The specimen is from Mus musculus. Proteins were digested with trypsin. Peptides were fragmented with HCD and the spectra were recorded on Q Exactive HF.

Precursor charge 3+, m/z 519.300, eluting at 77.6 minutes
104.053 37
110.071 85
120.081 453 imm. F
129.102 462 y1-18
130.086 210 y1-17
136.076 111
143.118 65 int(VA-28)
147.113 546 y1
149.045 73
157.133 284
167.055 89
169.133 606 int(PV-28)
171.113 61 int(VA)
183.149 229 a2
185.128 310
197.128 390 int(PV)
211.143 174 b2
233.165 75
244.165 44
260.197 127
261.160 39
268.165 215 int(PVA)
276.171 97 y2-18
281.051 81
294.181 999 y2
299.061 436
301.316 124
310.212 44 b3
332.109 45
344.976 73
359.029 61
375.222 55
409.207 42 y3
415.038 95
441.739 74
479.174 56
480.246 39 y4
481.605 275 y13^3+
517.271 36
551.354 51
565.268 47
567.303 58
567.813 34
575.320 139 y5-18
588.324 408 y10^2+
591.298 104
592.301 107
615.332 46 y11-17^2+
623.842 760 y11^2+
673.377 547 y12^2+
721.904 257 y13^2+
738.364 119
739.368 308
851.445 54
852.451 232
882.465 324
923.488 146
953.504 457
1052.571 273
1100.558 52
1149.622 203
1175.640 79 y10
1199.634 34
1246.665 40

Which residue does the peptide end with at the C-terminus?
It is lysine (K).

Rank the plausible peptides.
1) LPVAPERVTLADFK, probability 95%
Apparently also in the isolation window: LAIFTDDIK (2+), giving 185.128 = b2, 260.197 = y2, 375.222 = y3, 591.298 = y5, 738.364 = y6, 851.445 = y7